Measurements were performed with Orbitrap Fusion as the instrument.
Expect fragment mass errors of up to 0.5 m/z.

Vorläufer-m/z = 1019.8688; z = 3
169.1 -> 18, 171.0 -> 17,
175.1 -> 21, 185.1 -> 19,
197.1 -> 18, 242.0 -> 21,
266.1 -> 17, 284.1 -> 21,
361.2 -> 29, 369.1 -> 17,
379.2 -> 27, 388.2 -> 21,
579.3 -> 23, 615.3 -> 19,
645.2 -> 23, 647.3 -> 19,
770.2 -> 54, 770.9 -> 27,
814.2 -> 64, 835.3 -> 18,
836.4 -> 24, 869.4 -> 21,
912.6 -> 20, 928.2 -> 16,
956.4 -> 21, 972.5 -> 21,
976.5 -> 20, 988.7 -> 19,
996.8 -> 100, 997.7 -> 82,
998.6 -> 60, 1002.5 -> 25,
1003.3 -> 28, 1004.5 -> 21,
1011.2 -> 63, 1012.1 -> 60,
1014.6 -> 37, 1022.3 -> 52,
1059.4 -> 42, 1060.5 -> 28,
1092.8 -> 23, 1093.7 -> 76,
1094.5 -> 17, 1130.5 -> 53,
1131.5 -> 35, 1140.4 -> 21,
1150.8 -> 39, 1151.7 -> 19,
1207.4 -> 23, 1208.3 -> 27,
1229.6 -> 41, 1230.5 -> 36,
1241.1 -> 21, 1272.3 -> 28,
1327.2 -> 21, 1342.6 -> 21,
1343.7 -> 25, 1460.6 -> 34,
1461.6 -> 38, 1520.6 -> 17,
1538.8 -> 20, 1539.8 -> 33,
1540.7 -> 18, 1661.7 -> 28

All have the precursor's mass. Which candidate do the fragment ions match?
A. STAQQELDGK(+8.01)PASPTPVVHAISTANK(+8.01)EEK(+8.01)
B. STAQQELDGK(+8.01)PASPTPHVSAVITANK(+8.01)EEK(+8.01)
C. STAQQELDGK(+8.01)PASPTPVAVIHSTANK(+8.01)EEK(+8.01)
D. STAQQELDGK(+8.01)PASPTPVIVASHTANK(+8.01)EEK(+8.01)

Option D: STAQQELDGK(+8.01)PASPTPVIVASHTANK(+8.01)EEK(+8.01).

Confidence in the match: 0.99
Annotated peaks:
mz,ion
284.1,y2
835.3,y7
972.5,y8
1059.4,y9
1130.5,y10
1229.6,y11
615.3,y11++
1342.6,y12
1538.8,y14
770.2,y14++
869.4,y16++
912.6,y17++
996.8,y19++
1150.8,y22++
1207.4,y23++
388.2,b4
645.2,b6
266.1,y2-H2O
171.0,b2-H2O
242.0,b3-H2O
1060.5,y9 isotope
1131.5,y10 isotope
1230.5,y11 isotope